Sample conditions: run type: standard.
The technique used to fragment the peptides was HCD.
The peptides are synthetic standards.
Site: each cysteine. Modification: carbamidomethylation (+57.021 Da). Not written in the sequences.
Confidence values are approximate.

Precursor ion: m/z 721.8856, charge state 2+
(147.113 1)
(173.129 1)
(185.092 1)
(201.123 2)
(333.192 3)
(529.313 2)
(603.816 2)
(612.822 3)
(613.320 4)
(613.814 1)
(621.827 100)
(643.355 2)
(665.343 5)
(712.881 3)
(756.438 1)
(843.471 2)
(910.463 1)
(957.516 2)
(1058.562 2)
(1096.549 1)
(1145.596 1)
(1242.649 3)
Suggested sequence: LSPSTNSINPVWK, high
Theoretical neutral mass: 1441.7565 Da; Precursor error: +0.1 ppm; Share of listed intensity explained: 97%; Precursor neutral mass: 1441.757 Da; Order not shown by the fragments: P10-V11
Fragment annotation: y1 (147.113), a2 (173.129), SP internal (185.092), b2 (201.123), y2 (333.192), y4 (529.313), y11-18^2 (612.822), y11-17^2 (613.320), y11^2 (621.827), y5 (643.355), y12^2 (665.343), precursor-18^2 (712.881), y6 (756.438), y7 (843.471), y8 (957.516), y9 (1058.562), y10 (1145.596), y11 (1242.649)